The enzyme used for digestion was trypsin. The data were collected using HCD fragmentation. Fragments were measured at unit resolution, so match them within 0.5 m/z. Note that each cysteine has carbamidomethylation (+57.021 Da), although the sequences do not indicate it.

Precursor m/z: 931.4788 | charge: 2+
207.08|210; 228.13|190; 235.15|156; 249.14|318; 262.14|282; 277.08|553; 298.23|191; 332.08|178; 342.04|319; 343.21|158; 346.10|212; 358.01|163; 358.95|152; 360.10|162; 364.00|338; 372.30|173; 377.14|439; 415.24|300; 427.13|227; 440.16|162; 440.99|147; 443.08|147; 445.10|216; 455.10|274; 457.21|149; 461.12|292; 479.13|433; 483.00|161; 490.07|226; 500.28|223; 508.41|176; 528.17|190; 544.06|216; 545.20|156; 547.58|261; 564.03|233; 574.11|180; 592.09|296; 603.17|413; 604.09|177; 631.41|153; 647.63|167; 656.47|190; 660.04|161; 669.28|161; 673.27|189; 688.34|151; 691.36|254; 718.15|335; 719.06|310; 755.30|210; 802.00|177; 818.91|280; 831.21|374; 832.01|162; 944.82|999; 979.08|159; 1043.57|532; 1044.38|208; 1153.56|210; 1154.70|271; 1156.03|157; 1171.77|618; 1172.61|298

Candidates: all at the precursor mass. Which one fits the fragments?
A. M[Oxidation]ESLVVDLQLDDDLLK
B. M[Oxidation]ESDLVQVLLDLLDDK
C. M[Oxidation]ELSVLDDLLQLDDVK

Candidate B: M[Oxidation]ESDLVQVLLDLLDDK. b and y ion matches: 5 for A, 15 for B and 1 for C.

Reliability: very strong
Assigned peaks: 249.14 (a(2)+), 262.14 (y(2)+), 277.08 (b(2)+), 346.10 (b(3)-H2O+), 360.10 (y(3)-NH3+), 364.00 (b(3)+), 377.14 (y(3)+), 461.12 (b(4)-H2O+), 479.13 (b(4)+), 490.07 (y(4)+), 574.11 (b(5)-H2O+), 592.09 (b(5)+), 603.17 (y(5)+), 604.09 (y(5)+ M+1), 673.27 (b(6)-H2O+), 691.36 (b(6)+), 718.15 (y(6)+), 831.21 (y(7)+), 832.01 (y(7)+ M+1), 944.82 (y(8)+), 1043.57 (y(9)+), 1044.38 (y(9)+ M+1), 1171.77 (y(10)+), 1172.61 (y(10)+ M+1)